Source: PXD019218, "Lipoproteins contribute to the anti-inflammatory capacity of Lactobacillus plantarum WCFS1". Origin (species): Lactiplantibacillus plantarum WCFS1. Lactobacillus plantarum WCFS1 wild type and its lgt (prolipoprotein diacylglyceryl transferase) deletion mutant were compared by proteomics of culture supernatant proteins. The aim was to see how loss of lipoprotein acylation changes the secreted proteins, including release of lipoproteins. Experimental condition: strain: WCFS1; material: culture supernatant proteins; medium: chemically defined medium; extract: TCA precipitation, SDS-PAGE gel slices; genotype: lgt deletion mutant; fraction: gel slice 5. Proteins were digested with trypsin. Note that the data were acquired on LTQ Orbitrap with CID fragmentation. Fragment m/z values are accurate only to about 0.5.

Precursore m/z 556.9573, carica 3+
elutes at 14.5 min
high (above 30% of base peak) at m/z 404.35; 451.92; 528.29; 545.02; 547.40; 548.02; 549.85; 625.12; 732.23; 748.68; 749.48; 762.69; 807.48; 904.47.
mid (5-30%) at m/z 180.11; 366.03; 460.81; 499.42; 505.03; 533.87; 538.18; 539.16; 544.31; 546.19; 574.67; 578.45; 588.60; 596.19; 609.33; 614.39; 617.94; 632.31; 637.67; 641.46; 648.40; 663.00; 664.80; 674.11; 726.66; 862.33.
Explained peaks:
578.45: y6
749.48: y8 +GN
539.16: y11^2 +NTL
596.19: y12^2 +N
807.48: b7
404.35: b7^2
460.81: b8^2 +L
451.92: b8-H2O^2
609.33: b12-H2O^2
Candidates, best first:
1. KSYVNNTLGNGSTVSK (confidence 90%)
Mass error: +1.3 ppm | Matched intensity: 27% | Cleavages seen: 5 of 15 | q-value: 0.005 | Protein match: Oligopeptide ABC transporter, substrate binding protein (oppA, F9UN51) | Position in protein: 324-339 | Species: Lactiplantibacillus plantarum | Observed mass: 1667.850 Da | Order not shown by the fragments: K1-V4, N6-T7, G9-N10, G11-K16